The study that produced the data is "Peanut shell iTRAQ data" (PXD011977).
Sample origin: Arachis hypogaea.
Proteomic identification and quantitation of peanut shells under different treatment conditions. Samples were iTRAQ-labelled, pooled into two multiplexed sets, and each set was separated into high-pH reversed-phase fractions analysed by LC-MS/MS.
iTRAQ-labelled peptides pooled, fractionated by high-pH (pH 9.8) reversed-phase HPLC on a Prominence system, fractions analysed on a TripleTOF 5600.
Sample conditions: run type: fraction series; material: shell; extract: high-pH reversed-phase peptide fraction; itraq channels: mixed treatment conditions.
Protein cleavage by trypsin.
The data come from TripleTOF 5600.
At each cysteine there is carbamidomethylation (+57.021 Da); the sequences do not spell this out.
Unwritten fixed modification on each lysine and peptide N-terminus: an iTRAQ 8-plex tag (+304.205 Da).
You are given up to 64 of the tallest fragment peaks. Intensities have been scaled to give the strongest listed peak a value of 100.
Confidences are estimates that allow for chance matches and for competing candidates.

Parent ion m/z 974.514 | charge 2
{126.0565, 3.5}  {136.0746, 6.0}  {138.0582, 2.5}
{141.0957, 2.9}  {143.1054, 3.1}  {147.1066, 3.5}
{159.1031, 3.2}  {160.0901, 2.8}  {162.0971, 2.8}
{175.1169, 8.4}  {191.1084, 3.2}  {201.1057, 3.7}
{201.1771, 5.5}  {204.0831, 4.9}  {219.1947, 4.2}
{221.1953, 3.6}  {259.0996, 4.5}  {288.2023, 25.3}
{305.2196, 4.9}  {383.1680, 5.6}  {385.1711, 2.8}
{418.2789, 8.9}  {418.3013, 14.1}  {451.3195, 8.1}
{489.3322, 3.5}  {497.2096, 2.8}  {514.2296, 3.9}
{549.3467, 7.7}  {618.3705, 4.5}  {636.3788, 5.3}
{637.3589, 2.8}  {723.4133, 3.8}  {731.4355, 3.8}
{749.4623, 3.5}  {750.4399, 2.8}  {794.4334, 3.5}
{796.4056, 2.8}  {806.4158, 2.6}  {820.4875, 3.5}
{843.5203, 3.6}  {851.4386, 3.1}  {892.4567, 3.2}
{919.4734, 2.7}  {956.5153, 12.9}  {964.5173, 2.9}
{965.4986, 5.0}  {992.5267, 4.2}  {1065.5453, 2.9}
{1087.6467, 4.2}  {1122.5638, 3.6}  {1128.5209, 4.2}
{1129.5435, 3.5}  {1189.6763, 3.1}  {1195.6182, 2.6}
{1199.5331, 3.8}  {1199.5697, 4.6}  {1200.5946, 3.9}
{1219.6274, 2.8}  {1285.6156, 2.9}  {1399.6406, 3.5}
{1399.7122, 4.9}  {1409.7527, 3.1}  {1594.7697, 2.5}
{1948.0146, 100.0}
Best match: IMSIAGDINYYDIR (0.99)
Explained intensity: 53% | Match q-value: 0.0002 | Neutral mass: 1947.013 Da | Order not shown by the fragments: G6-D7, I8-D12
Annotation:
136.07  imm Y
175.12  y1
288.20  y2
418.30  b1
549.35  b2
618.37  b3-H2O
636.38  b3
731.44  b4-H2O
749.46  b4
820.49  b5
965.50  prec-H2O^2
992.53  b7
1128.52  y9
1199.57  y10
1399.71  y12
1948.01  prec